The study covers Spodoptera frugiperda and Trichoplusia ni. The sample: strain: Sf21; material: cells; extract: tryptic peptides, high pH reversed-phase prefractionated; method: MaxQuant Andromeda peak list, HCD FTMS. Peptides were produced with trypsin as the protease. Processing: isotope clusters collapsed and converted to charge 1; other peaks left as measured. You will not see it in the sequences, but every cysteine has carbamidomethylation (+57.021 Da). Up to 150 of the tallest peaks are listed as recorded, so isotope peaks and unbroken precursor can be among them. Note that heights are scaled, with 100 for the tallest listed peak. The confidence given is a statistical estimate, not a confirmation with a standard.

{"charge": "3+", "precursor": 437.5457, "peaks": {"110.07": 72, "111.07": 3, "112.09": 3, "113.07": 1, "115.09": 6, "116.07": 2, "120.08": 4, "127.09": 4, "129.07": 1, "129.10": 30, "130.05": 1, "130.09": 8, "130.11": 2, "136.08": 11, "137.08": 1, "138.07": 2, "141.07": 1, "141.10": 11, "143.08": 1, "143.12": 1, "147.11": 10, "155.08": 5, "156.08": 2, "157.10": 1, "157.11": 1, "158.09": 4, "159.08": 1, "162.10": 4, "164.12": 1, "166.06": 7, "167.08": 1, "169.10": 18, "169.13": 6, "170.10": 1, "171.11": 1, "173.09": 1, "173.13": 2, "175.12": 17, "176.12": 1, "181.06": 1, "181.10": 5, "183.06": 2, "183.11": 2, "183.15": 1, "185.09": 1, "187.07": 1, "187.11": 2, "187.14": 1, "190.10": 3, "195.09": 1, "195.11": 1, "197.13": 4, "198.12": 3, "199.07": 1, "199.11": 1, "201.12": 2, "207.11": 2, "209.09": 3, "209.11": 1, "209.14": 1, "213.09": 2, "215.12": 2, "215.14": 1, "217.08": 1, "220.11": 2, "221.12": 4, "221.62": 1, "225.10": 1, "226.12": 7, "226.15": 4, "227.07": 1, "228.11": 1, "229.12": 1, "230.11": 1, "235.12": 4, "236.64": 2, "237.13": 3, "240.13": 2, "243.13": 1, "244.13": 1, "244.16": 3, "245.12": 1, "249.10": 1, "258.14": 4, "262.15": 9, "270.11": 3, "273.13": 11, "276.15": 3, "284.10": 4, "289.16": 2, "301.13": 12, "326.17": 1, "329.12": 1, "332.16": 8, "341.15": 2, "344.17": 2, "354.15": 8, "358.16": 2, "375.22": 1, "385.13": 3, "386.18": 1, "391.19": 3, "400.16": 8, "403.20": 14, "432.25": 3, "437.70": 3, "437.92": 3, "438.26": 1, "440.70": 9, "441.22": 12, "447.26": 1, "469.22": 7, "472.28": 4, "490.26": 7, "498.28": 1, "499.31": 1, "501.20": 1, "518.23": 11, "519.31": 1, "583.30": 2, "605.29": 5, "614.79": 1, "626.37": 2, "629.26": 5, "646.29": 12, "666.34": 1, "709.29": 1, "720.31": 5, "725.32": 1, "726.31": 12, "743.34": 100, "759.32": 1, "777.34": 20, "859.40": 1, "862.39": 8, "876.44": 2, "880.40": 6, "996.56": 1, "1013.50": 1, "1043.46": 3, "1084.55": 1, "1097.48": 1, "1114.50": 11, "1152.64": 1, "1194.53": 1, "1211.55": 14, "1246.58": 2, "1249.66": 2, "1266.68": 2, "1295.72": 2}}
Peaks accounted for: 110.07 -> immonium H | 111.07 -> immonium H isotope | 112.09 -> immonium R-NH3 | 136.08 -> immonium Y | 137.08 -> immonium Y isotope | 141.10 -> internal PA-CO | 157.11 -> y(1)-H2O | 158.09 -> y(1)-NH3 | 169.10 -> internal PA | 169.13 -> a(2) | 170.10 -> internal PA isotope | 175.12 -> y(1) | 176.12 -> y(1) isotope | 197.13 -> b(2) | 198.12 -> internal PQ-CO | 226.12 -> internal PQ | 235.12 -> internal HP | 273.13 -> internal YH-CO | 289.16 -> y(2) | 301.13 -> internal YH | 332.16 -> internal PAY | 341.15 -> internal PQD | 386.18 -> y(3)-NH3 | 403.20 -> y(3) | 440.70 -> y(7)++ | 469.22 -> internal PAYH | 501.20 -> y(4)-NH3 | 518.23 -> y(4) | 629.26 -> y(5)-NH3 | 646.29 -> y(5) | 726.31 -> y(6)-NH3 | 743.34 -> y(6) | 862.39 -> y(7)-H2O | 880.40 -> y(7) | 1043.46 -> y(8) | 1097.48 -> y(9)-NH3 | 1114.50 -> y(9) | 1194.53 -> y(10)-NH3 | 1211.55 -> y(10)
Suggested sequence: VPAYHPQDNNR
How sure: high
Runners-up: none in contention
Modifications: none | Formula: C56H83N19O18 | Calculated monoisotopic mass: 1309.6163 Da | Precursor error: -0.8 ppm | Share of listed intensity explained: 57% | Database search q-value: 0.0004 | Precursor neutral mass: 1309.615 Da